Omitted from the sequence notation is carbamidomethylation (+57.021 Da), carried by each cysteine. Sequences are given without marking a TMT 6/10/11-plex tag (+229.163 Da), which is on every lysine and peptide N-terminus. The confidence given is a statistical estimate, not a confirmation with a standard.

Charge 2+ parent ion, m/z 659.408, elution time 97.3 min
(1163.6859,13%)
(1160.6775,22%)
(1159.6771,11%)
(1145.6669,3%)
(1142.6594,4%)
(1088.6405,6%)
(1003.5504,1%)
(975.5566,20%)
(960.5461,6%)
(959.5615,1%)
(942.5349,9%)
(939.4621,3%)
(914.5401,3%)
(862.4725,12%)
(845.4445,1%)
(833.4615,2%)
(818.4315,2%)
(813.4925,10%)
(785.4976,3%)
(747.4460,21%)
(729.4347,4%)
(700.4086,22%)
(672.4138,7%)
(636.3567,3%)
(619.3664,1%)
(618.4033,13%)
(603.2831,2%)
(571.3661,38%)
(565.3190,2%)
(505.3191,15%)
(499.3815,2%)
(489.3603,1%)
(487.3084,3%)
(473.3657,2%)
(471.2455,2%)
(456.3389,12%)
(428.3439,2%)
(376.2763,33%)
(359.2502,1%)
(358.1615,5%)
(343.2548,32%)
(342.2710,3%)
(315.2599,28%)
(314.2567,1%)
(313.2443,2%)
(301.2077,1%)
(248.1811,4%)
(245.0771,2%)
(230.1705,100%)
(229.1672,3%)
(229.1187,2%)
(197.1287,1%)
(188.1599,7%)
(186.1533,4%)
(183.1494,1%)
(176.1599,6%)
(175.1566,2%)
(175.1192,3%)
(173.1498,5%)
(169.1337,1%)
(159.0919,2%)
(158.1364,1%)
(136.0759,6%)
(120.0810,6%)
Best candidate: LLDEIEK
Posterior probability: 65%
Runners-up: ILDELEK - 30%
Annotation for the first candidate: 229.1187 int LD; 230.1705 intact tag; 245.0771 int DE; 315.2599 a1; 343.2548 b1; 358.1615 int LDE; 359.2502 y1-17; 376.2763 y1; 428.3439 a2; 456.3389 b2; 471.2455 int LDEI; 487.3084 y2-18; 505.3191 y2; 571.3661 b3; 618.4033 y3; 672.4138 a4; 700.4086 b4; 729.4347 y4-18; 747.4460 y4; 785.4976 a5; 813.4925 b5; 845.4445 y5-17; 862.4725 y5; 914.5401 a6; 942.5349 b6; 975.5566 y6

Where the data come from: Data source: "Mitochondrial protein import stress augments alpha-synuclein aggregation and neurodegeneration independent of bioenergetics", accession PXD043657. organism=Mus musculus. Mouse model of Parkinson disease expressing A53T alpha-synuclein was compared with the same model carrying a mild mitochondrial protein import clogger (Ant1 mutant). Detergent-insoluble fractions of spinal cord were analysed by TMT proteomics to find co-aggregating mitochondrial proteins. The sample: material: spinal cord, Triton X-100 insoluble fraction; extract: 0.5% Triton X-100 insoluble fraction. Enzyme used for proteolysis: trypsin. Mass spectrometer used: Orbitrap Fusion Lumos.